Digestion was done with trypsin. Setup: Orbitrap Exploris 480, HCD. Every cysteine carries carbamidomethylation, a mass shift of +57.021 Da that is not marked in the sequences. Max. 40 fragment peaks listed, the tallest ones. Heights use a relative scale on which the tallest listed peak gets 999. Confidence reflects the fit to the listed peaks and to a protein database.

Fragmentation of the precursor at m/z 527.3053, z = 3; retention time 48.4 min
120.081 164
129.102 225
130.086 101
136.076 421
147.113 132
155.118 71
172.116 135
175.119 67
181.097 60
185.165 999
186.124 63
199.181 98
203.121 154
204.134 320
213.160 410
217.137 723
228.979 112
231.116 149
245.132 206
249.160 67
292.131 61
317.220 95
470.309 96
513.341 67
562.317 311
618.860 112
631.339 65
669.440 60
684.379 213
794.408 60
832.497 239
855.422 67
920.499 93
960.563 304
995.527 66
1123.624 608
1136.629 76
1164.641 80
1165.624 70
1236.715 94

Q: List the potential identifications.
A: IVMIYQYRPVIGK 0.99

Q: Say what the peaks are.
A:
147.113  y1
204.134  y2
317.220  y3
513.341  y5
669.440  y6
832.497  y7
960.563  y8
1123.624  y9
562.317  y9^2
1236.715  y10
618.860  y10^2
684.379  y11^2
213.160  b2
129.102  y1-H2O
130.086  y1-NH3
186.124  y2-H2O
185.165  a2
203.121  VM-CO internal
217.137  MI-CO internal
231.116  VM internal
245.132  MI internal
292.131  YQ internal
136.076  imm(Y)

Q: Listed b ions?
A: b2.

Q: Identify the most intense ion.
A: What appears at m/z 185.165 is a2, namely the first 2 residues (IV), charge 1+, minus CO.

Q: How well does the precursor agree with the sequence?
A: By calculation the m/z is 527.3058, which means an error of -1.0 ppm.

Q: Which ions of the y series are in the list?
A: y1, y2, y3, y5, y6, y7, y8, y9, y10 and y11.